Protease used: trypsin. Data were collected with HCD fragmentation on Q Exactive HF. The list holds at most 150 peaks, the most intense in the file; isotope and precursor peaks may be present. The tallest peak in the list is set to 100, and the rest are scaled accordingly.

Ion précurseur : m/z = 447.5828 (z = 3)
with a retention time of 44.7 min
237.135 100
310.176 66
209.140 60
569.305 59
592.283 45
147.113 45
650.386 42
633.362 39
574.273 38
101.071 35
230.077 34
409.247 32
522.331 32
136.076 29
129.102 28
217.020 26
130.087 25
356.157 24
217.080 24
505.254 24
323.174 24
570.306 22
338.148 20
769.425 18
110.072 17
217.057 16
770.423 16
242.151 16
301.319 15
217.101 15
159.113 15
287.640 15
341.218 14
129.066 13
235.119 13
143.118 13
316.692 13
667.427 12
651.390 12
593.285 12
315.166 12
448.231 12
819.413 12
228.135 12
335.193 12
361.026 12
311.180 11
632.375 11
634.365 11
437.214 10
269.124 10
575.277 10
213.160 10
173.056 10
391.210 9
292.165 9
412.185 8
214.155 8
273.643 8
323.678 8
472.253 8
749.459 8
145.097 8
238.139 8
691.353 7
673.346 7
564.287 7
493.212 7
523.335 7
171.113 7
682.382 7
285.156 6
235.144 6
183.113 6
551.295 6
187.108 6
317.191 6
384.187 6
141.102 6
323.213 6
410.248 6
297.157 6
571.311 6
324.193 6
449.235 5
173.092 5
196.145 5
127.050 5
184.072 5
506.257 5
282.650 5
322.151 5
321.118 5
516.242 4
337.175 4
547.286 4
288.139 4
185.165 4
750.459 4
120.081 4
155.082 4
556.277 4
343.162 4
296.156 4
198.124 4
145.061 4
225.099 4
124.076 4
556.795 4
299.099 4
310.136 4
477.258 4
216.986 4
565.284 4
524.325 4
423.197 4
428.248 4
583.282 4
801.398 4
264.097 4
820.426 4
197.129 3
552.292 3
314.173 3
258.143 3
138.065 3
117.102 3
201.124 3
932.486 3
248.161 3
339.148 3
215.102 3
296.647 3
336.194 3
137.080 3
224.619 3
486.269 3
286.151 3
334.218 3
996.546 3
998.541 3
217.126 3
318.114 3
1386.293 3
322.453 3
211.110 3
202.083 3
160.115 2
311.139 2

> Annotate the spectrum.
147.113 y1, 310.176 y2, 409.247 y3, 522.331 y4, 650.386 y5, 749.459 y6, 237.135 b2, 391.210 b4, 224.619 b5++, 505.254 b6, 592.283 b7, 296.647 b7++, 691.353 b8, 819.413 b9, 932.486 b10, 129.102 y1-H2O, 130.087 y1-NH3, 292.165 y2-H2O, 633.362 y5-NH3, 574.273 b7-H2O, 287.640 b7-H2O++, 673.346 b8-H2O, 337.175 b8-H2O++, 801.398 b9-H2O, 209.140 a2, 477.258 a6, 564.287 a7, 127.050 internal GS-H2O, 145.061 internal GS, 155.082 internal PG, 159.113 internal SV-CO, 184.072 internal GGS-H2O, 185.165 internal IV-CO, 187.108 internal SV, 197.129 internal VP, 202.083 internal GGS, 213.160 internal IV, 214.155 internal QI-CO, 228.135 internal VQ, 242.151 internal QI, 269.124 internal PGGG, 297.157 internal SVQ-H2O, 315.166 internal SVQ, 341.218 internal VQI, 356.157 internal PGGGS, 428.248 internal SVQI, 101.071 Q immonium, 110.072 H immonium, 136.076 Y immonium, 137.080 Y immonium M+1, 160.115 internal SV-CO M+1, 238.139 b2 M+1, 288.139 b7-H2O++ M+1, 311.180 y2 M+1, 410.248 y3 M+1, 506.257 b6 M+1, 523.335 y4 M+1, 575.277 b7-H2O M+1, 593.285 b7 M+1, 634.365 y5-NH3 M+1, 651.390 y5 M+1, 750.459 y6 M+1

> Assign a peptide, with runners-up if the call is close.
HVPGGGSVQIVYK [near certain, 99%]

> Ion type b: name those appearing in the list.
b2, b4, b5, b6, b7, b8, b9 and b10.

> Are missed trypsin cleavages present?
Missed cleavages: none.